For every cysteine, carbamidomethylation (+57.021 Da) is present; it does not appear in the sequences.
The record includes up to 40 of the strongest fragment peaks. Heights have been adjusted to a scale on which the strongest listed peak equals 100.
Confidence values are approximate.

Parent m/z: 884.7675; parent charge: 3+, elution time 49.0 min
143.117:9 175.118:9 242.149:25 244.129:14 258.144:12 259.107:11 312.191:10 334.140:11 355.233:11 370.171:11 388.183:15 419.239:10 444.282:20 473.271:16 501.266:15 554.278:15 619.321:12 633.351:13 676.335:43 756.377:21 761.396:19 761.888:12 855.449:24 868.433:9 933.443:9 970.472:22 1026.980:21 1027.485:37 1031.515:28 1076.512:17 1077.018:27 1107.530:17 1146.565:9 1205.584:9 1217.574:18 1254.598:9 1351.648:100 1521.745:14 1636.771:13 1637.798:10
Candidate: SGVSGIVGMEVDGLPFHDVHAEMIR [0.99]
Elemental formula: C115H182N32O36S2
Calculated mass: 2651.2836 Da
Precursor mass error: -1.1 ppm
Matched intensity: 69%
Bond coverage: 16 of 24
Observed mass: 2651.281 Da
Residues the ladder does not order: S1-V3, S4-G5, G8-E10, G13-L14, A21-E22, M23-I24
Fragment matches: 175.118 = y1, 244.129 = b3, 258.144 = int. SGI, 370.171 = b5-H2O, 388.183 = b5, 419.239 = y3, 473.271 = a6, 501.266 = b6, 554.278 = y9^2, 619.321 = y5, 676.335 = y11^2, 756.377 = y6, 855.449 = y7, 868.433 = y15^2, 970.472 = y8, 1026.980 = y18^2, 1027.485 = y18^2 13C, 1076.512 = y19^2, 1077.018 = y19^2 13C, 1107.530 = y9, 1254.598 = y10, 1351.648 = y11, 1521.745 = y13, 1636.771 = y14

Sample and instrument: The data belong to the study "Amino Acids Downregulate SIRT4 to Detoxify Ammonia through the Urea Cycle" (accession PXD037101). The sample was prepared from Mus musculus. Digested with trypsin. Fragmentation was carried out by HCD, with Orbitrap Fusion Lumos as the instrument.